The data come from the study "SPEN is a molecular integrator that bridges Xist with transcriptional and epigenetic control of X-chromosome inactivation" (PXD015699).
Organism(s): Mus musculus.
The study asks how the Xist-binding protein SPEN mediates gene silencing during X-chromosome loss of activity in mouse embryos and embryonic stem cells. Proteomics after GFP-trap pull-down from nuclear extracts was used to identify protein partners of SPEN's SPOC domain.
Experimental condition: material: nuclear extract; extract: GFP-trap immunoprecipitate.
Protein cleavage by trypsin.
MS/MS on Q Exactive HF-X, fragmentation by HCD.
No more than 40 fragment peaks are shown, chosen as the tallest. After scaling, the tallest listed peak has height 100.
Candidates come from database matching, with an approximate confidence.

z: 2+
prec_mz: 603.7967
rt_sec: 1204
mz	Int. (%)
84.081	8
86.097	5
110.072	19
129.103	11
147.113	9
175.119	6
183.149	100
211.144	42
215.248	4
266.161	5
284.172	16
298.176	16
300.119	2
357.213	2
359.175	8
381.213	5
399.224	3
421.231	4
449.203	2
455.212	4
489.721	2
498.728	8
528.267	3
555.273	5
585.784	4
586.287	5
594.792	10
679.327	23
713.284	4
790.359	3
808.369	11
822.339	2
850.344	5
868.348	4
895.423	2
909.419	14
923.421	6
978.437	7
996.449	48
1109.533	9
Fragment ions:
y1 +K: 147.113
y2 +H: 284.172
y3 +H: 421.231
y7: 679.327
y8 +E: 808.369
y9 +T: 909.419
y9^2: 455.212
y10 +S: 996.449
y10^2: 498.728
y11 +L: 1109.533
y11^2: 555.273
b2 +PL: 211.144
b3 +S: 298.176
b4 +T: 399.224
b5 +E: 528.267
b10: 923.421
y1-H2O: 129.103
y2-H2O: 266.161
y8-H2O: 790.359
y10-H2O: 978.437
y10-H2O^2: 489.721
b4-H2O: 381.213
a2: 183.149
a10: 895.423
precursor-H2O^2: 594.792
imm K-NH3: 84.081
imm L/I: 86.097
imm H: 110.072
Ranked matches:
  PLSTEGGGSHHK (firm, 99%)
PTMs: none | Theoretical neutral mass: 1205.5789 Da | Explained intensity: 89% | Species: Mus musculus | Cleavage: one end was not made by the enzyme | Residues the ladder does not order: G6-S9